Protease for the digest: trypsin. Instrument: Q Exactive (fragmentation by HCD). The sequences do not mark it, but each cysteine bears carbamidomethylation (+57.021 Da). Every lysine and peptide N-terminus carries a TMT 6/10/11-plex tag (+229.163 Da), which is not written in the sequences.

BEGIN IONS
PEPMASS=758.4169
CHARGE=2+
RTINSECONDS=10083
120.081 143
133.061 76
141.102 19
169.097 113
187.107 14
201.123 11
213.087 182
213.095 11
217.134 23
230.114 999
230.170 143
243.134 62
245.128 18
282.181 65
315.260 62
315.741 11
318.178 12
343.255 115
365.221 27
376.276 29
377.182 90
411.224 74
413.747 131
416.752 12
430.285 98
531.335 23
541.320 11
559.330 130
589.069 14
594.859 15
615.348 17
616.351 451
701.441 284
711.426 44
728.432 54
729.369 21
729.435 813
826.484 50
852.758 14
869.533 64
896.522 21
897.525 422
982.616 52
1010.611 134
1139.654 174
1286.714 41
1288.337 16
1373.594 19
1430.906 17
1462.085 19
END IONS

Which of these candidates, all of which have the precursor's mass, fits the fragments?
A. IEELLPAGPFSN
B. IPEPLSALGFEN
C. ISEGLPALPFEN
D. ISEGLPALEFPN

Result: D, ISEGLPALEFPN. Per candidate, the matched b and y ions number 2 for A, 2 for B, 9 for C and 13 for D.

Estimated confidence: 0.99
What each peak is: 230.114 y2 | 729.435 b5 | 616.351 b4 | 897.525 b7 | 701.441 a5 | 213.087 y2-NH3 | 1139.654 b9 | 120.081 imm(F) | 230.170 intact tag | 1010.611 b8 | 559.330 b3 | 343.255 b1 | 169.097 int PA | 430.285 b2 | 377.182 y3 | 133.061 y1 | 411.224 int PALE | 282.181 int LPA | 869.533 a7 | 243.134 int LE | 315.260 a1 | 982.616 a8 | 826.484 b6 | 711.426 b5-H2O | 1286.714 b10 | 531.335 a3 | 217.134 int FP-CO | 141.102 int PA-CO | 245.128 int FP | 541.320 b3-H2O